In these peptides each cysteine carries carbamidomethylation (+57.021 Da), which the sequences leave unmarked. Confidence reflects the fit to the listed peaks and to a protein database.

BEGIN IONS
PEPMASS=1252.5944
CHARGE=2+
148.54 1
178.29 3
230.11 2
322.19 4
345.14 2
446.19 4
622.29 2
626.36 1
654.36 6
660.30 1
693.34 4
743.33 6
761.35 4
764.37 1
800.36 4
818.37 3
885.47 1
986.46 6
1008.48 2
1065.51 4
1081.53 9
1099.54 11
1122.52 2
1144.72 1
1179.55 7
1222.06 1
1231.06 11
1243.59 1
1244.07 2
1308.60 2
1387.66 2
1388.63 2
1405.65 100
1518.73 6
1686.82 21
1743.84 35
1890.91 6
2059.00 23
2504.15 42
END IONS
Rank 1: TQDTPAFGPALPEGGGPFAANADFR 99%
Modified residues: none; Theoretical neutral mass: 2503.1768 Da; Precursor error: -1.0 ppm; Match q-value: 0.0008; Species: Mus musculus; Residues whose order the peaks leave open: T1-Q2, P5-A6, P9-A10, P17-F18, N21-D23, F24-R25
Labelled peaks: 230.11 -> b2; 322.19 -> y2; 345.14 -> b3; 446.19 -> b4; 622.29 -> y5; 693.34 -> y6; 743.33 -> b7-H2O; 761.35 -> b7; 764.37 -> y7; 800.36 -> b8-H2O; 818.37 -> b8; 986.46 -> b10; 1008.48 -> y9; 1065.51 -> y10; 1081.53 -> b11-H2O; 1099.54 -> b11; 1122.52 -> y11; 1179.55 -> y12; 1243.59 -> precursor-H2O²⁺; 1244.07 -> precursor-NH3²⁺; 1308.60 -> y13; 1405.65 -> y14; 1518.73 -> y15; 1686.82 -> y17; 1743.84 -> y18; 1890.91 -> y19; 2059.00 -> y21

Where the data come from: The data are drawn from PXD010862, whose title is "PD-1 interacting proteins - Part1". In terms of species, the sample is from Mus musculus. Conditions of this sample: material: CD4+ effector T cells; extract: Strep-Tactin affinity purification of PD-1 complexes. Enzyme used for proteolysis: trypsin. Tandem mass spectra were obtained on Orbitrap Fusion Lumos. Fragment m/z values are singly charged equivalents where a charge could be assigned, and as recorded otherwise.